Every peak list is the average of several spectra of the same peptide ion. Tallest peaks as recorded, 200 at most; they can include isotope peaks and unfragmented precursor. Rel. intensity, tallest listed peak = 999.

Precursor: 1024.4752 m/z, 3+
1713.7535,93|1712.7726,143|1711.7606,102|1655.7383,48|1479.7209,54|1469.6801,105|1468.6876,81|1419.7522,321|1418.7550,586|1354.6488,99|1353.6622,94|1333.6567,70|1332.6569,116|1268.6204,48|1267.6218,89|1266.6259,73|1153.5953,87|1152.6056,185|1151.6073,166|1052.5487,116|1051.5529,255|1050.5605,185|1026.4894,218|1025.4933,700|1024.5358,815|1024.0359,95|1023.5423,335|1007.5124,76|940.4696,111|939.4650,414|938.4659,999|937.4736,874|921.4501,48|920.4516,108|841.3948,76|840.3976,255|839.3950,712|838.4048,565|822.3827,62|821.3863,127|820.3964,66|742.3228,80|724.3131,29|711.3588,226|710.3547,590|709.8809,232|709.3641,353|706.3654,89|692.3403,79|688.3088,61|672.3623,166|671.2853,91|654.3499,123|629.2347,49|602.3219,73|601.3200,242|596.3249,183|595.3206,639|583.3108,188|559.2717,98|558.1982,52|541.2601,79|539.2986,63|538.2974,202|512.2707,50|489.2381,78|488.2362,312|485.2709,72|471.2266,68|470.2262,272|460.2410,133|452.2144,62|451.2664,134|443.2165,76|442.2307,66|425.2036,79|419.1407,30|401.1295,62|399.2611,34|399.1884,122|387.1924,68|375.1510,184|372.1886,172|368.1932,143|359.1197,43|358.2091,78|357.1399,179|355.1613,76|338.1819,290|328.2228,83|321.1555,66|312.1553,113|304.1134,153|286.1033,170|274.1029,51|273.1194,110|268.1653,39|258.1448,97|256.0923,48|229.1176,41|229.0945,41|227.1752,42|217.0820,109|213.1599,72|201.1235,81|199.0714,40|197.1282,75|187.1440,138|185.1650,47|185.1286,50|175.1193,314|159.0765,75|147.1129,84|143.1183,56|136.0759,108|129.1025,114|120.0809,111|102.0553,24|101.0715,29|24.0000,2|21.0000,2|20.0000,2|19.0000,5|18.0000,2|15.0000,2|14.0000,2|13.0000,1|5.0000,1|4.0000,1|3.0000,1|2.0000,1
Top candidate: ASDTLLAGGTMN(deam)NLGGEDSDTIVENGSIYR - about even; else ASDTLLAGGTMNN(deam)LGGEDSDTIVENGSIYR - about even; else ASDTLLAGGTMNNLGGEDSDTIVEN(deam)GSIYR - less likely
The site of the modification is ambiguous.
Protein match: Protein YdhQ (ydhQ, P77552)
Residues: 186-215
Fragment annotation under the best match:
mz,ion
938.47,y(8) iso1
937.47,y(8)
595.32,y(5)
838.40,y(7)
939.47,y(8) iso2
709.36,y(6)
175.12,y(1)
488.24,b(5)
338.18,y(2)
470.23,b(5)-H2O
601.32,b(6)
538.30,y(4)
583.31,b(6)-H2O
1050.56,y(9)
1152.61,y(10) iso1
375.15,b(4)
596.32,y(5) iso1
357.14,b(4)-H2O
372.19,internal NGSI
286.10,internal SDT-H2O
1151.61,y(10)
672.36,b(7)
304.11,internal SDT
1712.77,y(16) iso1
451.27,y(3)
460.24,y(8)-H2O 2+
821.39,y(7)-NH3
654.35,b(7)-H2O
940.47,y(8) iso3
217.08,internal DT
136.08,Imm-Y
920.45,y(8)-NH3
1469.68,y(13) iso1
1711.76,y(16)
1354.65,y(12) iso1
258.14,internal GSI
1353.66,y(12)
1713.75,y(16) iso2
1267.62,y(11) iso1
1153.60,y(10) iso2
328.22,internal TLL
201.12,internal SI
1468.69,y(13)
692.34,y(6)-NH3
489.24,b(5) iso1
159.08,b(2)
602.32,b(6) iso1
1266.63,y(11)
213.16,internal IV
471.23,b(5)-H2O iso1
820.40,y(7)-H2O
321.16,y(2)-NH3
539.30,y(4) iso1
822.38,y(7)-NH3 iso1
274.10,b(3)
185.13,internal LA
921.45,y(8)-NH3 iso1
1268.62,y(11) iso2
256.09,b(3)-H2O
185.17,internal IV-CO
359.12,internal GGED
227.18,internal LL
229.12,internal VE
199.07,internal DT-H2O
399.26,internal TLLA
419.14,internal DSDT
102.06,Imm-E

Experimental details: The analysed material came from Escherichia coli. Fragmentation by HCD.